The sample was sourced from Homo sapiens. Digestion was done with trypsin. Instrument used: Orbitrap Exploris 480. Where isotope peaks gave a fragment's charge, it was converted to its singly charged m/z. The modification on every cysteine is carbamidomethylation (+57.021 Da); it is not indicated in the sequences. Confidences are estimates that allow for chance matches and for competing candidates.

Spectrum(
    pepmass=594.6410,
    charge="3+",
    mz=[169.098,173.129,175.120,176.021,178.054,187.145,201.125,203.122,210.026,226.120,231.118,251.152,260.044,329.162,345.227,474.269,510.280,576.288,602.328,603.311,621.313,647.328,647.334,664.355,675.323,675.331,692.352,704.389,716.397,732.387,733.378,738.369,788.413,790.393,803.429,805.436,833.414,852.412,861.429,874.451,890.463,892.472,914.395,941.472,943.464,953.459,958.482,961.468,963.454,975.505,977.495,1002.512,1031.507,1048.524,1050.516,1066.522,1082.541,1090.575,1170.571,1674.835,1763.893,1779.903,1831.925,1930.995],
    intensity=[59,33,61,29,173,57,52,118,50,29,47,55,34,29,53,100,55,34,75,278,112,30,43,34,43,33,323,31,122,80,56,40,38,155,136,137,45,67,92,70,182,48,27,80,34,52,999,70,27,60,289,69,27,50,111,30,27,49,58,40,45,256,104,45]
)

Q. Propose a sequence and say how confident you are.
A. LHNQQALSSSIEEGLR
Estimated probability: 0.99

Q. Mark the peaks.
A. 692.352 (b6), 977.495 (y9), 603.311 (y5), 890.463 (y8), 805.436 (b7), 803.429 (y7), 716.397 (y6), 621.313 (b5), 474.269 (y4), 874.451 (b8-H2O), 175.120 (y1), 251.152 (b2), 345.227 (y3), 1048.524 (b10-H2O), 1090.575 (y10), 892.472 (b8), 675.323 (b6-NH3), 788.413 (b7-NH3), 664.355 (a6)